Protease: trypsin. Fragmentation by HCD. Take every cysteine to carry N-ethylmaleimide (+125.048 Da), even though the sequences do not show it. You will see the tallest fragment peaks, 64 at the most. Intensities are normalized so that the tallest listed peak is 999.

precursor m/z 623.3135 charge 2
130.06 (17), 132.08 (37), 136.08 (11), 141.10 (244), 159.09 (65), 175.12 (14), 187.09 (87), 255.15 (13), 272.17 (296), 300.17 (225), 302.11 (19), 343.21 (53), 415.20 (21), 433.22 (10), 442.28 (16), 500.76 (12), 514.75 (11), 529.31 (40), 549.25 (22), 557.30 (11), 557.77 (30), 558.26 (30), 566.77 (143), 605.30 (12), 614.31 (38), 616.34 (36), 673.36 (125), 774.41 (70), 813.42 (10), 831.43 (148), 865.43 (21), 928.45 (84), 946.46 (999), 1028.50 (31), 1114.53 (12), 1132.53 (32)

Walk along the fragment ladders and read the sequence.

The precursor ion (m/z 623.3135, charge 2+) has a neutral mass of 1244.612 Da.

y ladder from the C-terminus, baseline water + proton = 19.018:
y1 175.12: +156.10 = R
y2 272.17: +97.05 = P
y3 343.21: +71.04 = A
y4 442.28: +99.07 = V
y5 529.31: +87.03 = S
y6 616.34: +87.03 = S
y7 673.36: +57.02 = G
y8 774.41: +101.05 = T
y9 831.43: +57.02 = G
y10 946.46: +115.03 = possibly D
y11 1132.53: +186.07 = W
Whole peptide (MH+) minus the last y ion: 113.09 = L/I

b series, reading in from the N-terminus, initial value a proton (1.007):
b2 300.17: +299.16 = a mass that would fit L/I + W
b3 415.20: +115.03 = possibly D

From these steps alone: LW(115.03 Da)GTGSSVAPR. Mass does not tell L from I, so L stands for either.

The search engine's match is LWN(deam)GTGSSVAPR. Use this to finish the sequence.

N(deam) weighs 115.027, for the gap of 115.03.
The whole peptide comes to 1244.615 Da, against 1244.612 measured.

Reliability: secure
Peak annotations: 159.09 [imm W], 175.12 [y1], 255.15 [y2-17], 272.17 [y2], 300.17 [b2], 302.11 [int. WN(deam)], 343.21 [y3], 415.20 [b3], 442.28 [y4], 529.31 [y5], 557.77 [y11-18(2+)], 558.26 [y11-17(2+)], 566.77 [y11(2+)], 614.31 [p-18(2+)], 616.34 [y6], 673.36 [y7], 774.41 [y8], 813.42 [y9-18], 831.43 [y9], 928.45 [y10-18], 946.46 [y10], 1114.53 [y11-18], 1132.53 [y11]